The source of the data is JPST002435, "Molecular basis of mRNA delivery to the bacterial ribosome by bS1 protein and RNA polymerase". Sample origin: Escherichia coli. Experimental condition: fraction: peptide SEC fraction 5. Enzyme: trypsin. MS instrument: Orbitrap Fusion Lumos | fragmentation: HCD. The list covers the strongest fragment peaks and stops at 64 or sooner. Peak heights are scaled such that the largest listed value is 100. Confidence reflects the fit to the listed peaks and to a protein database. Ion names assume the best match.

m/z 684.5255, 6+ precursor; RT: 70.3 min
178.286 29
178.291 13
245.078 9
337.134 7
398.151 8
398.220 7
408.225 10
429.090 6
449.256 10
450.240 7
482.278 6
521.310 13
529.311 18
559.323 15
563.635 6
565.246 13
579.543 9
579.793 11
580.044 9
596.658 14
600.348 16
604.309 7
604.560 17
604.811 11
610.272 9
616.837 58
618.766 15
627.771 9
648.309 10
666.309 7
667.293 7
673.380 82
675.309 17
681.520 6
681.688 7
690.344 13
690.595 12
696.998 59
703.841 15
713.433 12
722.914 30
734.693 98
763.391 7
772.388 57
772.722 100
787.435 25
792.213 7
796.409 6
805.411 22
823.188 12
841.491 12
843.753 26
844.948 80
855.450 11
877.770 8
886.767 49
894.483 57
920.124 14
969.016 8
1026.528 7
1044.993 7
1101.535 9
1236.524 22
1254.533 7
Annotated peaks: y4 (529.311); y5 (600.348); y6 (713.433); y7 (841.491); y9++ (559.323); y10++ (616.837); y11++ (673.380); y11+++ (449.256); y12++ (722.914); y12+++ (482.278); y13++ (787.435); y14++ (844.948); y14+++ (563.635); y15++ (894.483); y15+++ (596.658); b3 (398.220); b9 (1026.528); b13++ (703.841); b19++ (1044.993); b19+++ (696.998); b20++ (1101.535); b20+++ (734.693); b21+++ (772.388); b22+++ (805.411); b23+++ (843.753); b24+++ (886.767); prec-H2O^6 (681.520); prec-NH3^6 (681.688); int. DE (245.078); b21+++ isotope (772.722)
Putative peptide: FLHEASEIVHAGDPDREGQLLVDEVLDYLQLAPEKR (fairly confident, 90%)
PTMs: none
Elemental formula: C182H285N49O59
Bonds covered: 16 of 35
Residues the ladder does not order: F1-H3, E4-V9, H10-D13, P14-Q19, Y28-L29, P33-R36